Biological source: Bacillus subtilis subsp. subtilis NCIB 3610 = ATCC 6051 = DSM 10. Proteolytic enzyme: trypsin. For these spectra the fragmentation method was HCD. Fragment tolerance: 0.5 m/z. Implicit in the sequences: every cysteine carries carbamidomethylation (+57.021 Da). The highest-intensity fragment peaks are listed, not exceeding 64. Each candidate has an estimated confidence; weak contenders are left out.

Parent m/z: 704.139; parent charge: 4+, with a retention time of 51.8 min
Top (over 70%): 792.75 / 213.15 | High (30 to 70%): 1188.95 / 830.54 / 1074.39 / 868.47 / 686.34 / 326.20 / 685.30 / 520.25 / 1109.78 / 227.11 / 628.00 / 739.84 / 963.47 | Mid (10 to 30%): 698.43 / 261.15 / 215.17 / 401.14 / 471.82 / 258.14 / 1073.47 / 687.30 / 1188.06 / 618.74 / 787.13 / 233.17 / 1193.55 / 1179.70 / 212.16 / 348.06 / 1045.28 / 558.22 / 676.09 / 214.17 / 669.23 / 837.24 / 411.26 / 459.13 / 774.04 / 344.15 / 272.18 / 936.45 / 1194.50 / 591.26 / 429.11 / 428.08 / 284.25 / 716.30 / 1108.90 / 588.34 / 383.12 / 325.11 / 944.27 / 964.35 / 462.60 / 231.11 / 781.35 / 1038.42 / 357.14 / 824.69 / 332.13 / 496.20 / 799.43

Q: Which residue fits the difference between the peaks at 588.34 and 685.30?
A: Gap of 96.96 observed, consistent with residue mass 97.05 for proline (P).

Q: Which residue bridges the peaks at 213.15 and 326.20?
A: The residue mass of leucine or isoleucine (L/I) is 113.08, which matches the gap of 113.05.

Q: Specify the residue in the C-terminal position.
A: K = lysine.

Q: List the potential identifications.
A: LVLLGTAGYELVREEIDEKPVNVEK - 0.99

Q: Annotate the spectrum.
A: 213.15 = b2, 258.14 = y2-18, 326.20 = b3, 357.14 = y3-18, 471.82 = y8^2+, 496.20 = b5, 588.34 = y5, 685.30 = y6, 716.30 = y18^3+, 739.84 = y19^3+, 792.75 = y13^2+ or y21^3+, 830.54 = y22^3+, 936.45 = b17^2+, 963.47 = y16^2+, 1045.28 = y17^2+, 1073.47 = y18^2+, 1108.90 = y19^2+, 1188.06 = y21^2+

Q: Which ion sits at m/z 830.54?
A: m/z 830.54, ion y22^3+, the last 22 residues (LGTAGYELVREEIDEKPVNVEK), charge 3+.

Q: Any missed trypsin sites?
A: It contains 1, located after R13.

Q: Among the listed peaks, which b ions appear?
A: b2, b3, b5 and b17.